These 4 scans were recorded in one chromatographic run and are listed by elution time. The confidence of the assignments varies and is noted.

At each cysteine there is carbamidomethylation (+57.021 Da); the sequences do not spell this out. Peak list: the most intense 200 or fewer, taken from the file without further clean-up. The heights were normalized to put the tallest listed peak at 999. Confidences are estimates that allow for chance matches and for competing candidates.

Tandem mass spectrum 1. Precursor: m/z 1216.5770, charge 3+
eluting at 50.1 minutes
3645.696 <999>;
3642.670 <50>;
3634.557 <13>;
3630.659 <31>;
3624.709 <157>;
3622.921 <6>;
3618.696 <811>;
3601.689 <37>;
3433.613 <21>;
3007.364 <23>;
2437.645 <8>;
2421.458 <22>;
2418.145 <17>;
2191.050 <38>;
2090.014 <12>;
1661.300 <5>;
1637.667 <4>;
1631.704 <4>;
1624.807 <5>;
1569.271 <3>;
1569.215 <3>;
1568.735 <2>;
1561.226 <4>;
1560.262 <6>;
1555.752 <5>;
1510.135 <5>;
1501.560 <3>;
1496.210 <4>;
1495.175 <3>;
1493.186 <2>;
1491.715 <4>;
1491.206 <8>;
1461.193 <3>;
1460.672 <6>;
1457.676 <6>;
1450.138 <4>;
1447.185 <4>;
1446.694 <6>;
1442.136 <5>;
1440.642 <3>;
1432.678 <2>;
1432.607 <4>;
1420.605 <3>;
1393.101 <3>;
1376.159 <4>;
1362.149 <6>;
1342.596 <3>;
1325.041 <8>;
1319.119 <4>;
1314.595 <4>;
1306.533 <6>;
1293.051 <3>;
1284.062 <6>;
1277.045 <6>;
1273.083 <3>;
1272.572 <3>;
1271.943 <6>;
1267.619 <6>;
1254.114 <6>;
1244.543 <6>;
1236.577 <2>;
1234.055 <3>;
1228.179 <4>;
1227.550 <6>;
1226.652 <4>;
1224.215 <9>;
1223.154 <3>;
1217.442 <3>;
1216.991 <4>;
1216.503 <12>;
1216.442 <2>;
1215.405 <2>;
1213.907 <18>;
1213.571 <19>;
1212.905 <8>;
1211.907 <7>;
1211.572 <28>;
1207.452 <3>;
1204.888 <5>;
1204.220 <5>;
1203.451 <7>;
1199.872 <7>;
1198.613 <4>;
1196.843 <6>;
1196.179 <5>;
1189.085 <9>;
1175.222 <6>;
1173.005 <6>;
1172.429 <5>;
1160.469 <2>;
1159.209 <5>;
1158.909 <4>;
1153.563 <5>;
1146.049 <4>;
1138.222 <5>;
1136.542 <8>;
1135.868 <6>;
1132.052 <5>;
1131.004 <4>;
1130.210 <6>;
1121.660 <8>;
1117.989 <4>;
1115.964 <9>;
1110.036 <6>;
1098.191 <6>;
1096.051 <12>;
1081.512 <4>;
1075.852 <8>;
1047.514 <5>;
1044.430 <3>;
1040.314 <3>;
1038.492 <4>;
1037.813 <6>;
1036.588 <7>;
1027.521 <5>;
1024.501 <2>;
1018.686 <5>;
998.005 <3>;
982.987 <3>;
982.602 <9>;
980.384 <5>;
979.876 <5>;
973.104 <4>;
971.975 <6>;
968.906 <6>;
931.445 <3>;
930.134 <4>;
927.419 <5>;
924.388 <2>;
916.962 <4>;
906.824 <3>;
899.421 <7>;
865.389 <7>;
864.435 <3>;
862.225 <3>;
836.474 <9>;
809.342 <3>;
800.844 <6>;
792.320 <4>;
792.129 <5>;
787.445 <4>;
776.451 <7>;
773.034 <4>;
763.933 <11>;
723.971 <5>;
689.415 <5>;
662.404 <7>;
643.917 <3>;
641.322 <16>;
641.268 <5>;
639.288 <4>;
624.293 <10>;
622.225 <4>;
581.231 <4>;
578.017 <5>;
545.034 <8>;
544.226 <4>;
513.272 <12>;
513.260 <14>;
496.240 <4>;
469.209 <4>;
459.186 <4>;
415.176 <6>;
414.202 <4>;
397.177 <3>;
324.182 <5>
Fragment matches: y6 = 662.404; y8 +SS = 836.474; y10 +SL = 1036.588; y17^2 = 916.962; y19 +EQ = 2090.014; y20 +T = 2191.050; y20^2 = 1096.051; y22^2 +SV = 1189.085; y27^2 = 1446.694; y28 +S(+27.99) = 3007.364; y32 = 3433.613; b5 = 513.272; b6 +Q = 641.322; b9 +S(+27.99)GN = 927.419; b14 = 1457.676; b21^2 = 1131.004; b27^2 = 1450.138; y18-18^2 = 971.975; y21-18^2 = 1136.542; y28-18^2 = 1495.175; b5-17 = 496.240; b6-17 = 624.293; b14-17 = 1440.642; a9 = 899.421; y27^2+i = 1447.185
First choice: VDNALQS(+27.99)GNSQESVTEQDSKDSTYSLSSTLTLSK (confidence 0.10); else VDNALQSGNS(+27.99)QESVTEQDSKDSTYSLSSTLTLSK (confidence 0.10); else VDNALQSGNSQES(+27.99)VTEQDSKDSTYSLSSTLTLSK (confidence 0.10); else other (confidence 0.70)

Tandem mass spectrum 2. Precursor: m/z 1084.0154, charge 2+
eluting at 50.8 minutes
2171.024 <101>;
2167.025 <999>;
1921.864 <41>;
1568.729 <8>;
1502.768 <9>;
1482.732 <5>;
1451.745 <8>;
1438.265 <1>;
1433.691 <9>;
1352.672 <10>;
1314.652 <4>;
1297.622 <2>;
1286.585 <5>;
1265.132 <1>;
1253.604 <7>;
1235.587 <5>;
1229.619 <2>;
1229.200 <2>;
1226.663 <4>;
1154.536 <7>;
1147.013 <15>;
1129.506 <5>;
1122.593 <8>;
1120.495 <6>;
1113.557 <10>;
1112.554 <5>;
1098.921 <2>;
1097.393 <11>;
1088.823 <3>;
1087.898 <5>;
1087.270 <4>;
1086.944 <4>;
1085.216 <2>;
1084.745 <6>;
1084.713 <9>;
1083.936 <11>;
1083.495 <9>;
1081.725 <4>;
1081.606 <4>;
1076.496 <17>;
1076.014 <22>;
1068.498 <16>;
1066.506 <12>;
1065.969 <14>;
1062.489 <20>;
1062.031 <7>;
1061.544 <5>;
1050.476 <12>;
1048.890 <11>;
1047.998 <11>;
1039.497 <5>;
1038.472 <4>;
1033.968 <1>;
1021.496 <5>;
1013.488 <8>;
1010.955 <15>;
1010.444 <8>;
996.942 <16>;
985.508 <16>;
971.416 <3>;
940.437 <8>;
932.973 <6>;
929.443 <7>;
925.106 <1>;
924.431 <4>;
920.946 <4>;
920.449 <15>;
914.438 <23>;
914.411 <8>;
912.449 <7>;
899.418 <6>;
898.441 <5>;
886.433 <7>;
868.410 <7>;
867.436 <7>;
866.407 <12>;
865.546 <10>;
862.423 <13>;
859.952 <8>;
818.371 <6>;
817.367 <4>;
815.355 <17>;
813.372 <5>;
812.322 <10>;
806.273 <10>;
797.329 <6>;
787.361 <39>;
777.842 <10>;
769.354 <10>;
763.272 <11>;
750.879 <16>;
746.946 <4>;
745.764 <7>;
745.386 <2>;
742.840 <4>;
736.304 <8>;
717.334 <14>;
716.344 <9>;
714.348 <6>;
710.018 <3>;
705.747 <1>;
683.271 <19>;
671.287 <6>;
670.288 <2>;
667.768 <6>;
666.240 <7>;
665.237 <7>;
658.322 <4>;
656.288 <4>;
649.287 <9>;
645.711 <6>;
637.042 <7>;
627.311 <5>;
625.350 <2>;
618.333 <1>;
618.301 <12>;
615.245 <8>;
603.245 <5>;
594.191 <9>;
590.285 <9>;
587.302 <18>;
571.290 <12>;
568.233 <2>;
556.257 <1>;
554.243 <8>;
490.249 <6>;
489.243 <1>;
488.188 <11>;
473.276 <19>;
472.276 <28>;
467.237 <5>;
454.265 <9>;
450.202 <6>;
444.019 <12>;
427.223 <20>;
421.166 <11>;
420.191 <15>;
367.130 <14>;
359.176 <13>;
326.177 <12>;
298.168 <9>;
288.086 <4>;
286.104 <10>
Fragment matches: y4 = 472.276; y5 +D = 587.302; y6 +E = 716.344; y16^2 = 920.449; b4 = 427.223; b7 +TCV = 787.361; b8 +V = 886.433; b9 +V = 985.508; b12 +DVS(+27.99) = 1314.652; b17 = 1921.864; b18^2 +V = 1010.955; y4-18 = 454.265; y9-17 = 1050.476; b6-18 = 670.288; b7-18 = 769.354; b8-18 = 868.410; b13-18 = 1433.691; b13-18^2 = 717.334; parent = 2167.025; y4+i = 473.276; y16^2+i = 920.946
First choice: TPEVTCVVVDVS(+27.99)HEDPEVK (confidence 0.25); else TPEVT(+27.99)CVVVDVSHEDPEVK (confidence 0.15); else other (confidence 0.60)

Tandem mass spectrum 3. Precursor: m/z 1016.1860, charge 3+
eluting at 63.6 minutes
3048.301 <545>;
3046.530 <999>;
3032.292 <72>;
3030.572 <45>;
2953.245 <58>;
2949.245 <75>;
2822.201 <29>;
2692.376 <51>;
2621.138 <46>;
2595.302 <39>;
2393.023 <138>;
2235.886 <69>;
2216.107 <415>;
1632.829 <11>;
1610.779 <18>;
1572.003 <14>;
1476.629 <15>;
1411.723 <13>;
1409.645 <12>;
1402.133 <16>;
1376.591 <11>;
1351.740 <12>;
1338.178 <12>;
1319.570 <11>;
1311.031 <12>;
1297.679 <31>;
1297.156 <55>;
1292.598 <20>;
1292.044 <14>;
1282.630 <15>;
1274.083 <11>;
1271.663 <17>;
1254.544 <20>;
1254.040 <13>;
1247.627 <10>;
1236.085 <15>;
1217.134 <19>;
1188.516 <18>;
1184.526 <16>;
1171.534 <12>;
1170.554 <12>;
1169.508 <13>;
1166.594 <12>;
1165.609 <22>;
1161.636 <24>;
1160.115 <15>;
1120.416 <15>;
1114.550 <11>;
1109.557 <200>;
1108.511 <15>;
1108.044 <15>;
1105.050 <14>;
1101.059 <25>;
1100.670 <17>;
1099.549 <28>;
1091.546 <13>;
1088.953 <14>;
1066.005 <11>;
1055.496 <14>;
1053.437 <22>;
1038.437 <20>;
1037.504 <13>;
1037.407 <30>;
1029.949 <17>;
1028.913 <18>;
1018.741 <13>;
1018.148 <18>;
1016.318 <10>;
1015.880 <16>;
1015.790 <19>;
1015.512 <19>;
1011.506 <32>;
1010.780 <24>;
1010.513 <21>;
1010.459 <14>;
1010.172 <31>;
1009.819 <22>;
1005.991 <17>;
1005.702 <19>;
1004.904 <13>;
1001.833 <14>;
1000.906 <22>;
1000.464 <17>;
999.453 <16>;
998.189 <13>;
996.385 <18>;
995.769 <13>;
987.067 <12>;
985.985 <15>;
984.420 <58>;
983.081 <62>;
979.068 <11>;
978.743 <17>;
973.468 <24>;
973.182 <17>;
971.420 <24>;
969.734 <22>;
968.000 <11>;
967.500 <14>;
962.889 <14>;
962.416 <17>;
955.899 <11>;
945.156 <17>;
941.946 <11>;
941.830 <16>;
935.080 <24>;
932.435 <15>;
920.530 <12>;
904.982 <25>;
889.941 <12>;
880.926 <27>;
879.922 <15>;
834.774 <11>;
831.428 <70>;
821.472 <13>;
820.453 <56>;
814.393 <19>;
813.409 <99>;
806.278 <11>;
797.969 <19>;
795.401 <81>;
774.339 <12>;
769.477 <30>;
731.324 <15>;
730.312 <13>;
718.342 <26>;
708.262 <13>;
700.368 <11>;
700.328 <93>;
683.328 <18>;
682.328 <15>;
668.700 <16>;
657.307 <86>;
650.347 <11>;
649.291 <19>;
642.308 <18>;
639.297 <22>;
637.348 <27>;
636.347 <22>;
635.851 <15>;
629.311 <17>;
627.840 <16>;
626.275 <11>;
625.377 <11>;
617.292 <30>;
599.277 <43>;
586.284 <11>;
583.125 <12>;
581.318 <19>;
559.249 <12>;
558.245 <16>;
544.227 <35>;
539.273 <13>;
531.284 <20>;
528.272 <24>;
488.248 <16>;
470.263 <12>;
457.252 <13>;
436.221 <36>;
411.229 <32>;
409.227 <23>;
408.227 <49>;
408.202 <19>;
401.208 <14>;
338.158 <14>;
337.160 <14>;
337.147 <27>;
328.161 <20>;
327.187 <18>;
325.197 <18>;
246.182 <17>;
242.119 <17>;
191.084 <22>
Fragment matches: none
First choice: no reliable match

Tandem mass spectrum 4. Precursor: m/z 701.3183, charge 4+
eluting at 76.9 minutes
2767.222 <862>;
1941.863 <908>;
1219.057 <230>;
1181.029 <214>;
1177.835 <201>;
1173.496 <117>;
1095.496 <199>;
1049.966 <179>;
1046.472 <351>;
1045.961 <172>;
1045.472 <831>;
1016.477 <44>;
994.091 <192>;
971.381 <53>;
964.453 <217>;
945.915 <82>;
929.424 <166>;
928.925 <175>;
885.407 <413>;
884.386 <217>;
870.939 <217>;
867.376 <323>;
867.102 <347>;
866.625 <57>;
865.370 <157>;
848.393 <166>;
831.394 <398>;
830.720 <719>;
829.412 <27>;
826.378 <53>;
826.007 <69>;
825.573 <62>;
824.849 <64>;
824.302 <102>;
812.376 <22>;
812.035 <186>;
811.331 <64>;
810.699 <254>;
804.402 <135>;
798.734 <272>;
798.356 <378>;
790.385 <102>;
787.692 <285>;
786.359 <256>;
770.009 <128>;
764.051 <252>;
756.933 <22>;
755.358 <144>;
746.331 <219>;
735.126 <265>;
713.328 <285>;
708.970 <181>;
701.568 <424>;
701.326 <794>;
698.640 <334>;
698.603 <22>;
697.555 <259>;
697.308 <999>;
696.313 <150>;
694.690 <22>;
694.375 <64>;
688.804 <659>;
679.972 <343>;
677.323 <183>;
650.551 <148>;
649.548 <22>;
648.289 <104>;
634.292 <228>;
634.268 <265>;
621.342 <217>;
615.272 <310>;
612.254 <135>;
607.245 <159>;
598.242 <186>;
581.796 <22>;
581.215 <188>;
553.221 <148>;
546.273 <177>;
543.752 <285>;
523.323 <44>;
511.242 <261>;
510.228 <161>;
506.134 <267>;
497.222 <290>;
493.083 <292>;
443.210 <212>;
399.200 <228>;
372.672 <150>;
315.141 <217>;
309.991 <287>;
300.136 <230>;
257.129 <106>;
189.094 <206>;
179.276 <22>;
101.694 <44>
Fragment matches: none
First choice: none found

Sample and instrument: Protein cleavage by trypsin. MS used: Q Exactive.